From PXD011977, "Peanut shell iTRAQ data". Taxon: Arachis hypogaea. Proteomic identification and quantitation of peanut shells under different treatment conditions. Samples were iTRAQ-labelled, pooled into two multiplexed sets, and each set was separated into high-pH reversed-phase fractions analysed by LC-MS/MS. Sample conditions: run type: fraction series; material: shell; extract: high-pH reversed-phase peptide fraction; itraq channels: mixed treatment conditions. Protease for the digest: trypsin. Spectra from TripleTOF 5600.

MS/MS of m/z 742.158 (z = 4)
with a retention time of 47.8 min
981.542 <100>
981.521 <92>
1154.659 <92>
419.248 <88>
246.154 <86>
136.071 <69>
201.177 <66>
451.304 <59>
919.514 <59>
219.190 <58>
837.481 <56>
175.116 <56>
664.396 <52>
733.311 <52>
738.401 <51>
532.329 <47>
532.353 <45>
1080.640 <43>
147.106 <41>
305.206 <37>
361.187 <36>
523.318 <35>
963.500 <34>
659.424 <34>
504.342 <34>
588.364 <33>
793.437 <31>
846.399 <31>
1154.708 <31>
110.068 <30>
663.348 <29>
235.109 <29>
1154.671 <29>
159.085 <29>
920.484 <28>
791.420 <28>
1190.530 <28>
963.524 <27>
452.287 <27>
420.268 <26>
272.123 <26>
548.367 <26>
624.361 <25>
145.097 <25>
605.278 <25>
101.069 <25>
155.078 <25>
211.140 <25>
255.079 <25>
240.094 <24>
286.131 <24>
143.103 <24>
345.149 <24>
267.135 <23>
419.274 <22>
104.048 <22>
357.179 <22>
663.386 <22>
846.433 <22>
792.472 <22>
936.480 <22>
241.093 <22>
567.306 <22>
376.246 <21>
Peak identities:
y3	659.424
y8	1154.671
b1	452.287
b2	523.318
b3	624.361
b4	738.401
b5	837.481
b7	981.521
b7-H2O	963.524
First choice: [iTRAQ8plex]-FATNVSGVYAIGDVIPGPMLAHK[iTRAQ8plex] (90%)
Elemental formula: C122[13C]14H217N33[15N]2O36S
Matched intensity: 16%
Cleavages seen: 8 of 22
Residues the ladder does not order: S6-G7, V8-I15, P16-L20, A21-K23
Probably mixed in: [iTRAQ8plex]-NLMQQLSQELEQDDAR (3+), giving y2 246.154, b3 663.386, y6 733.311, y7 846.399, y10 1190.530